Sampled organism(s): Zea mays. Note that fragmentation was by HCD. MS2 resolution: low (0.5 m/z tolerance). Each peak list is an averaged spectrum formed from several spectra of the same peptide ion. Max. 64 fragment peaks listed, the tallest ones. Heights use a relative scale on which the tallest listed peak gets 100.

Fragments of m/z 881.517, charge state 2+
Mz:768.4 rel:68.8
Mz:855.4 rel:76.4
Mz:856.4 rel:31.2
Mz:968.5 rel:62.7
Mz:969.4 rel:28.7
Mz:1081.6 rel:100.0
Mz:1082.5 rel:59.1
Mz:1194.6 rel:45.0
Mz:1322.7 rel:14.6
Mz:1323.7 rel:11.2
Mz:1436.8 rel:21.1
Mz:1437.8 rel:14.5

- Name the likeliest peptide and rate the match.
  {"IVINQILLSPGIYYR": 0.99}

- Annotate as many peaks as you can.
  m/z 768.4: y6
m/z 855.4: y7
m/z 856.4: y7 M+1
m/z 968.5: y8
m/z 969.4: y8 M+1
m/z 1081.6: y9
m/z 1082.5: y9 M+1
m/z 1194.6: y10
m/z 1322.7: y11
m/z 1323.7: y11 M+1
m/z 1436.8: y12
m/z 1437.8: y12 M+1

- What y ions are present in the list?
  y6, y7, y8, y9, y10, y11 and y12.

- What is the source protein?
  DNA-directed RNA polymerase subunit beta (rpoB, P16023), residues 119 to 133.

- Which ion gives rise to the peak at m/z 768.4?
  The peak at m/z 768.4 is the ion y6, which here means the last 6 residues (PGIYYR), charge 1+.